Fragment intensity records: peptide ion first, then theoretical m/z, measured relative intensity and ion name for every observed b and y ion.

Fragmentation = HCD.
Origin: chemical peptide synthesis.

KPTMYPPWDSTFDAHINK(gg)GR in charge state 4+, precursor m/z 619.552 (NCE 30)
175.1190	3	y1
226.1550	6	b2
232.1404	4	y2
327.2027	2	b3
359.6833	20	b6^2
408.2097	4	b7^2
419.7357	8	y6^2
455.2543	16	y7^2
458.2432	9	b4
474.2783	3	y3
512.7678	9	y8^2
554.2657	2	y13^3
558.7628	2	b9^2
586.3020	19	y9^2
586.6166	8	y14^3
588.3212	22	y4
602.2788	2	b10^2
618.9676	18	y15^3
621.3065	100	b5
636.8258	15	y10^2
680.3419	39	y11^2
701.4053	16	y5
718.3593	19	b6
737.8553	74	y12^2
750.6848	5	y18^3
815.4120	3	b7
830.8950	30	y13^2
838.4642	16	y6
879.4213	31	y14^2
909.5013	9	y7
927.9478	3	y15^2
1001.4913	3	b8
1024.5283	6	y8
1171.5967	4	y9

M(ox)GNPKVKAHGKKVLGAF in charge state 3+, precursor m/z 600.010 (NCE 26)
166.0863	47	y1
205.0641	33	b2
237.1234	15	y2
294.1448	5	y3
319.1071	33	b3
386.2127	3	b7^2
407.2289	5	y4
410.2580	5	y8^2
421.7313	5	b8^2
478.7874	35	y9^2
490.2607	50	b9^2
514.3060	28	y10^2
518.7715	5	b10^2
578.3535	10	y11^2
582.8190	8	b11^2
627.8877	8	y12^2
643.3232	5	b6
646.8665	8	b12^2
691.9352	5	y13^2
696.4006	15	b13^2
740.4615	100	y14^2
752.9427	33	b14^2
762.4872	3	y7
771.4182	8	b7
781.4534	18	b15^2
797.4830	12	y15^2
816.9720	43	b16^2
819.5087	25	y8
825.9938	10	y16^2
842.4553	8	b8
956.5676	5	y9

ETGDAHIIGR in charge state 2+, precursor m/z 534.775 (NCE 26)
175.1190	11	y1
231.0975	23	b2
232.1404	68	y2
288.1190	2	b3
298.1874	27	y5^2
333.7059	46	y6^2
345.2245	92	y3
391.2194	11	y7^2
403.1460	10	b4
419.7301	92	y8^2
458.3085	87	y4
470.2540	100	y9^2
474.1831	13	b5
595.3674	81	y5
611.2420	31	b6
666.4045	52	y6
724.3260	33	b7
781.4315	15	y7
837.4101	23	b8
838.4530	94	y8
894.4316	5	b9
939.5007	6	y9